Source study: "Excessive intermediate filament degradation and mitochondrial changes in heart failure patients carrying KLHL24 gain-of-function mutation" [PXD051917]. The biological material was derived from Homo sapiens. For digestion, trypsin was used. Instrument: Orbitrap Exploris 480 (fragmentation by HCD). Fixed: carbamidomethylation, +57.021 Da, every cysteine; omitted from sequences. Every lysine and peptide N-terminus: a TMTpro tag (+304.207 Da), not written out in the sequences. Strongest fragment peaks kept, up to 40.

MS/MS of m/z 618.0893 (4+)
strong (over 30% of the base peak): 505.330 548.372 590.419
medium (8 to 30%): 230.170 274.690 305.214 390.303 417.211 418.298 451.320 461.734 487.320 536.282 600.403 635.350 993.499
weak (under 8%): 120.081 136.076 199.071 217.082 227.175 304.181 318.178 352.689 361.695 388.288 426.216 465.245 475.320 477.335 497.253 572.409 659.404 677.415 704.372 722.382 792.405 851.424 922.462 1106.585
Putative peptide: CAVSEAAIILNSCVEPK - 99%
PTMs: only the fixed ones | Elemental formula: C94[13C]14H183N23[15N]4O33S2 | Theoretical neutral mass: 2468.3264 Da | Error: +0.7 ppm | Share of listed intensity explained: 33% | Cleavages seen: 11 of 16 | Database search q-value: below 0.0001 | Protein match: Zinc finger RNA-binding protein (ZFR, Q96KR1) | Measured neutral mass: 2468.328 Da | Residues whose order the peaks leave open: I9-V14
Annotated peaks:
274.690	y2 2+
305.214	cleaved tag
451.320	y1
465.245	b1
536.282	b2
548.372	y2
635.350	b3
659.404	y3-H2O
677.415	y3
704.372	b4-H2O
722.382	b4
851.424	b5
922.462	b6
993.499	b7
1106.585	b8